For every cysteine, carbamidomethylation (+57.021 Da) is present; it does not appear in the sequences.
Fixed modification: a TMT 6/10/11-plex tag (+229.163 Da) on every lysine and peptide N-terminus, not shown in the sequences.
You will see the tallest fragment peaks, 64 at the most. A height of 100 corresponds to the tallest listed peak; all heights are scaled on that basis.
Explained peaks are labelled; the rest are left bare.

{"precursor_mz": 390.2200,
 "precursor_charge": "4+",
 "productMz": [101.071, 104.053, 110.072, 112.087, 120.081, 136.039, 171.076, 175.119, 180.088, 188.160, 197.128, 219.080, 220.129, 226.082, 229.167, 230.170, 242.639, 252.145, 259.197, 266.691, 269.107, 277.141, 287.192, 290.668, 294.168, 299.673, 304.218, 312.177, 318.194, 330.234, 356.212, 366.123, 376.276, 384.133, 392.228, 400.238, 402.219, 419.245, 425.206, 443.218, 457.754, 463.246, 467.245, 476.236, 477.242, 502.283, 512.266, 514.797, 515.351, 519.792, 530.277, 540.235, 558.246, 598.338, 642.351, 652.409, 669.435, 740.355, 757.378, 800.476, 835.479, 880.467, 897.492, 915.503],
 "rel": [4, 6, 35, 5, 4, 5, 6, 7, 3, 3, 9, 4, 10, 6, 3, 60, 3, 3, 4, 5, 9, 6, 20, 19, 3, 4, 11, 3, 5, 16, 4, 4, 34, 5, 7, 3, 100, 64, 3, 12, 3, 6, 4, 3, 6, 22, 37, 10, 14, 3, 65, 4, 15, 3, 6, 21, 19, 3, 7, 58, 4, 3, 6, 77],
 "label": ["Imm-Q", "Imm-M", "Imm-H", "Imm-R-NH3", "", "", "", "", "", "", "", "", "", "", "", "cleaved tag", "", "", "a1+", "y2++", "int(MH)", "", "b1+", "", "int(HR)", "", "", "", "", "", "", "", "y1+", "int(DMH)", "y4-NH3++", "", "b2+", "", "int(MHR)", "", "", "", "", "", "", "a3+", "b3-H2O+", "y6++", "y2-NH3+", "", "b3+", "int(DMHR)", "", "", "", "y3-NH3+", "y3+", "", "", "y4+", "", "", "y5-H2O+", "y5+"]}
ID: GDQIDMHRK (0.99)
Mods: only the fixed ones
Molecular formula: C60[13C]8H114N18[15N]2O19S
Mass error: +0.6 ppm
Explained intensity: 69%
Protein match: Isochorismatase domain-containing protein 1 (ISOC1, Q96CN7)
Protein's organism: Homo sapiens
Neutral mass: 1556.851 Da
Order not shown by the fragments: none

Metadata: organism=Homo sapiens. Sample details: material: lysate mix of HEK293, K-562, HepG2 cells and placenta; method: kinobeads pull-down, TMT labelled. Digestion was done with trypsin.